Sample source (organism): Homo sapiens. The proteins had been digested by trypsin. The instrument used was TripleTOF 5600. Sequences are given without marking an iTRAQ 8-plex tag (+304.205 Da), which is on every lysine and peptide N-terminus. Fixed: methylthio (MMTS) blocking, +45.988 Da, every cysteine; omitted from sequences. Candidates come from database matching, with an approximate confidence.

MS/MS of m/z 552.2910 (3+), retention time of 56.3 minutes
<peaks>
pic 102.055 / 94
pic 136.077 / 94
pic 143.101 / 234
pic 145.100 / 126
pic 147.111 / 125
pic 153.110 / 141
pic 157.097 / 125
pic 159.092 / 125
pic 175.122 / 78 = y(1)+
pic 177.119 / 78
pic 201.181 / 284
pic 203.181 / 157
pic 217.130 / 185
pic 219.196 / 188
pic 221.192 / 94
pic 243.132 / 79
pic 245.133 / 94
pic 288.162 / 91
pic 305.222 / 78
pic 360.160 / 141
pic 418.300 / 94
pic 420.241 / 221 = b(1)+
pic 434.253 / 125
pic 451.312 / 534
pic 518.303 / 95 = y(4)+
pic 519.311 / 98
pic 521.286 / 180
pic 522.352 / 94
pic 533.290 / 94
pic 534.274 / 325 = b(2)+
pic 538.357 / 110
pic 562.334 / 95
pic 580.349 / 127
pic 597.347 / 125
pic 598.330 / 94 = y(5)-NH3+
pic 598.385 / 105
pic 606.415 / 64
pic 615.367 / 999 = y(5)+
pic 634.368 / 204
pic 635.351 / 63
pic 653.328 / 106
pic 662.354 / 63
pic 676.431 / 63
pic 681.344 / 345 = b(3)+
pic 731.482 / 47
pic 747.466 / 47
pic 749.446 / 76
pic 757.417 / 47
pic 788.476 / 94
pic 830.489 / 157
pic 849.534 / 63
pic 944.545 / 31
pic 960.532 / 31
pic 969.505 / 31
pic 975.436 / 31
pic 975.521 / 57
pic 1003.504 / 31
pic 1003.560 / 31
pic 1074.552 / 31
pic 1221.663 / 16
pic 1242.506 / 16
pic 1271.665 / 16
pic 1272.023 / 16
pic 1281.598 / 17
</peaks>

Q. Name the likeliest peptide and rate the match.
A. DNFPFDPPFVR
Conf.: 95%
Next best: none

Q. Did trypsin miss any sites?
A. No.

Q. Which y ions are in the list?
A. y1, y4 and y5.

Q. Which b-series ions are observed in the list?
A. b1, b2 and b3.